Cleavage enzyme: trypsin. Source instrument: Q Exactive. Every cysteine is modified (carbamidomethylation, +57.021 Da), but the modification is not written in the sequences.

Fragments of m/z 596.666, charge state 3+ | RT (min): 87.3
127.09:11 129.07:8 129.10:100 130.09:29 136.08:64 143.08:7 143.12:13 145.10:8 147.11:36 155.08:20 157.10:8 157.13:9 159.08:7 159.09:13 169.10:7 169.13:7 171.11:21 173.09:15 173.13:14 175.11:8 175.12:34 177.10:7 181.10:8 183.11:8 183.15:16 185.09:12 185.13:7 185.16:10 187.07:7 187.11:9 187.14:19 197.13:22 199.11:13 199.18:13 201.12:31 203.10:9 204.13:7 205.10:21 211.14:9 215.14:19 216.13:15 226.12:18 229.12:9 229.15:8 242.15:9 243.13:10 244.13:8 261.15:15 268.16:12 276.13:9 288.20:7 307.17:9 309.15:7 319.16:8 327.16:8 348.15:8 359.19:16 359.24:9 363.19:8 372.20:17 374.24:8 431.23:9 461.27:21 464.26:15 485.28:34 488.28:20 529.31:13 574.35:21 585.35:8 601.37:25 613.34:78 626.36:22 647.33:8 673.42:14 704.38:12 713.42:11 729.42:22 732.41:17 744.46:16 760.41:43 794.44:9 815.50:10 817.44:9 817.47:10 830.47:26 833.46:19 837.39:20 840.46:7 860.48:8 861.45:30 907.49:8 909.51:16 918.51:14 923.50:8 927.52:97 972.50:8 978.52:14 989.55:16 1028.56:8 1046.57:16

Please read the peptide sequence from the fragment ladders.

Charge 3+ and m/z 596.666 put the neutral mass of the precursor at 1786.976 Da.

The y ions, taken from the C-terminus, build up from water plus a proton (19.018):
y1 175.12: +156.10 = R
y2 288.20: +113.08 = L/I
y3 359.24: +71.04 = A
y4 488.28: +129.04 = E
y5 601.37: +113.09 = L/I
y6 729.42: +128.05 = Q
y7 830.47: +101.05 = T
y8 927.52: +97.05 = P
y9 1028.56: +101.04 = T
Between the last y ion and the whole peptide (MH+): 759.42 = a gap that this step does not resolve

We read the b series from the N-terminus, starting from a proton (1.007):
b(n) 372.20: +371.19 = a gap that this step does not resolve
b(n) 485.28: +113.08 = L/I
b(n) 613.34: +128.06 = Q
b(n) 760.41: +147.07 = F
b(n) 861.45: +101.04 = T

What the steps support is [gap 371.19]LQFTPTQLEALR; they leave the rest open. L is written for L/I.

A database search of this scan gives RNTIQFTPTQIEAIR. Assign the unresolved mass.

RNT weighs 371.192, for the gap of 371.19.
Total: 1786.969 Da calculated, 1786.976 Da from the precursor.

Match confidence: 99%
Matched peaks: {"175.12": "y1", "288.20": "y2", "307.17": "b5++", "309.15": "internal PTQ-H2O", "327.16": "internal PTQ", "359.24": "y3", "372.20": "b3", "431.23": "b7++", "464.26": "y8++", "485.28": "b4", "488.28": "y4", "585.35": "a5", "601.37": "y5", "613.34": "b5", "729.42": "y6", "732.41": "a6", "760.41": "b6", "830.47": "y7", "833.46": "a7", "861.45": "b7", "909.51": "y8-H2O", "927.52": "y8", "1028.56": "y9"}